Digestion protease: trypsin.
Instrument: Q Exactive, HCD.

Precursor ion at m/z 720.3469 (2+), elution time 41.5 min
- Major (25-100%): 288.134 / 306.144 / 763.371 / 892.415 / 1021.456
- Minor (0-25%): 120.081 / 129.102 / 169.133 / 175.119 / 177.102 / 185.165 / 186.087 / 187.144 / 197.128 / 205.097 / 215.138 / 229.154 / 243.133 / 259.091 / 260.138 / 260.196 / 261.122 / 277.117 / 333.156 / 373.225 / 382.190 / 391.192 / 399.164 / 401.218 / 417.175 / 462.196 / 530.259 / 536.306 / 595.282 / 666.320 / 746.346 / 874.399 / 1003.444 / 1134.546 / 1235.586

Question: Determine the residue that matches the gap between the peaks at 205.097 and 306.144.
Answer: The gap comes to 101.047. The residue that fits is threonine (T), residue mass 101.048.

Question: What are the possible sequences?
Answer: GFTIEEPAGFSER [99%]

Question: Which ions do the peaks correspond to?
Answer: 120.081 is imm(F); 175.119 is y1+; 177.102 is a2+; 187.144 is internal TI-CO; 197.128 is internal TI-H2O; 205.097 is b2+; 215.138 is internal TI; 243.133 is internal IE; 259.091 is internal EE; 288.134 is b3-H2O+; 306.144 is b3+; 382.190 is y7++; 391.192 is y3+; 401.218 is b4-H2O+; 530.259 is b5-H2O+; 595.282 is y5+; 666.320 is y6+; 746.346 is y7-NH3+; 763.371 is y7+; 874.399 is y8-H2O+; 892.415 is y8+; 1003.444 is y9-H2O+; 1021.456 is y9+; 1134.546 is y10+; 1235.586 is y11+

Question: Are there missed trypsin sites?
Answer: Missed cleavages: none.

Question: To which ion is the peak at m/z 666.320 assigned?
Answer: The signal at m/z 666.320 corresponds to y6+, namely the last 6 residues (AGFSER), charge 1+.

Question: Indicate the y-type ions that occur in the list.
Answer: y1, y3, y5, y6, y7, y8, y9, y10 and y11.